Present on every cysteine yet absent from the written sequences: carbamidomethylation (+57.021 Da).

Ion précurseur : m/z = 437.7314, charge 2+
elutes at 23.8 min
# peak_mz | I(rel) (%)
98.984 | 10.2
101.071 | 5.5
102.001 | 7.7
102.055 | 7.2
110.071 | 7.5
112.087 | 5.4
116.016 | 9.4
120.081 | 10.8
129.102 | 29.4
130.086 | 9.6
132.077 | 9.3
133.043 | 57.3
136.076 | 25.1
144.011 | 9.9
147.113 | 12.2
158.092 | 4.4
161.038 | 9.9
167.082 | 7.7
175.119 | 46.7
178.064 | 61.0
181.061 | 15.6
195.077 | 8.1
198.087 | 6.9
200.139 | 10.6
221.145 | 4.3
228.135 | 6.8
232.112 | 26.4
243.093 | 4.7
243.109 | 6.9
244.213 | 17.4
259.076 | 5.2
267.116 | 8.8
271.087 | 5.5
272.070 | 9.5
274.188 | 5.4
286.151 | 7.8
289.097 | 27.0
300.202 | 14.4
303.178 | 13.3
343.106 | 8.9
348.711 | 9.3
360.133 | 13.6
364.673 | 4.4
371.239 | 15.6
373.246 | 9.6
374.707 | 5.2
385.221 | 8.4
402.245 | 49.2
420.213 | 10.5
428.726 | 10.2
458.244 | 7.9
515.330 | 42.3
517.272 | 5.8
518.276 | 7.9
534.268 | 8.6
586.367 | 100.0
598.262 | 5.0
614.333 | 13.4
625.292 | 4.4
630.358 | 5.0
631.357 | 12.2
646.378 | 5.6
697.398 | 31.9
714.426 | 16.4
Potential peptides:
- CQAIVQR - 0.99
Molecular formula: C35H63N13O11S
Calculated mass: 873.4491 Da
Precursor error: -0.9 ppm
Matched intensity: 50%
From protein: RNA helicase (EHI_036900, C4M9V7)
Species: Entamoeba histolytica
Marked peaks:
- y1, 175.119
- y2, 303.178
- y3, 402.245
- y4, 515.330
- y5, 586.367
- y6, 714.426
- b2, 289.097
- b3, 360.133
- y1-NH3, 158.092
- y2-NH3, 286.151
- y3-NH3, 385.221
- y6-NH3, 697.398
- b2-H2O, 271.087
- b2-NH3, 272.070
- b3-NH3, 343.106
- a1, 133.043
- parent-H2O^2+, 428.726
- internal VQ-CO, 200.139
- internal VQ, 228.135
- Q immonium, 101.071
- R-NH3 immonium, 112.087

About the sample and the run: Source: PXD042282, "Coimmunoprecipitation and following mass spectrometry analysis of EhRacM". This sample is of Entamoeba histolytica HM-1:IMSS origin. The sample: strain: HM-1:IMSS; material: trophozoites; genotype: empty vector (pEhEx-HA mock); treatment: DSP crosslinking; medium: BIS medium; extract: anti-HA co-immunoprecipitation eluate. Peptides were produced with trypsin as the protease. Instrument = Orbitrap Fusion Lumos.